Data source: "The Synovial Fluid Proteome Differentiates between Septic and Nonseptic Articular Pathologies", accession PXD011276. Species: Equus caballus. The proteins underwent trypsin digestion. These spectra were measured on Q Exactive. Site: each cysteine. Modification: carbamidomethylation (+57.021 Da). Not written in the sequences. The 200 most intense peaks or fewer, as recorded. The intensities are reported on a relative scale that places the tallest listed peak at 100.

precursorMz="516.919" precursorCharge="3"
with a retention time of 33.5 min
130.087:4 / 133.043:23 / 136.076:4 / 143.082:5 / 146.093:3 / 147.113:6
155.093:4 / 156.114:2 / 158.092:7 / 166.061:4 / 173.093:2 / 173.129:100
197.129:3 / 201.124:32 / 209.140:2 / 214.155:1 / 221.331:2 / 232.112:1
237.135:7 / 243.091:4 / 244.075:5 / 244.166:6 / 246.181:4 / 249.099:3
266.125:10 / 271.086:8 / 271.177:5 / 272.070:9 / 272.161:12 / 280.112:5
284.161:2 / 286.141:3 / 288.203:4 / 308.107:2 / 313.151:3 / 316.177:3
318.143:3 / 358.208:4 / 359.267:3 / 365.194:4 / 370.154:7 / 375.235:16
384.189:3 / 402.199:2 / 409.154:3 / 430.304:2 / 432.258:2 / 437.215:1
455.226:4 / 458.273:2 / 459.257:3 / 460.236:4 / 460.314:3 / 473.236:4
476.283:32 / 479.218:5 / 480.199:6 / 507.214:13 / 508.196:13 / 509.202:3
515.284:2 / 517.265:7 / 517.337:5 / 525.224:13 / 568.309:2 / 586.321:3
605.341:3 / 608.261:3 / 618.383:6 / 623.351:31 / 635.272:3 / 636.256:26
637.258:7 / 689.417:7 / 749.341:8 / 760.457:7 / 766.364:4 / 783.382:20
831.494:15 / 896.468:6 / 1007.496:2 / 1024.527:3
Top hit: QCVHQLCFTSLR, high, 99%
PTMs: only the fixed ones
Intensity explained: 71%
Bonds covered: 7 of 11
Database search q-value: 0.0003
Source protein: Microfibril associated protein 5 (MFAP5, A0A3Q2HBM1)
Species: Equus caballus
Neutral mass: 1547.735 Da
Order taken from the database: Q1-H4, L11-R12
Assigned peaks:
133.043  Imm-C(cam)
158.092  y1-NH3
173.129  int(SL-CO)
201.124  int(SL)
209.140  int(VH-CO)
237.135  int(VH)
266.125  int(HQ)
271.086  b2-H2O
271.177  y2-NH3
272.070  b2-NH3
280.112  int(CF-CO)
288.203  y2
308.107  int(CF)
318.143  b5-H2O++
358.208  y3-NH3
365.194  int(VHQ)
370.154  b3-H2O
375.235  y3
409.154  int(CFT)
458.273  y4-H2O
459.257  y4-NH3
476.283  y4
507.214  b4-H2O
508.196  b4-NH3
509.202  b4-NH3 isotope
525.224  b4
605.341  y5-H2O
623.351  y5
635.272  b5-H2O
636.256  b5-NH3
637.258  b5-NH3 isotope
749.341  b6-NH3
766.364  b6
783.382  y6
896.468  y7
1007.496  y8-NH3
1024.527  y8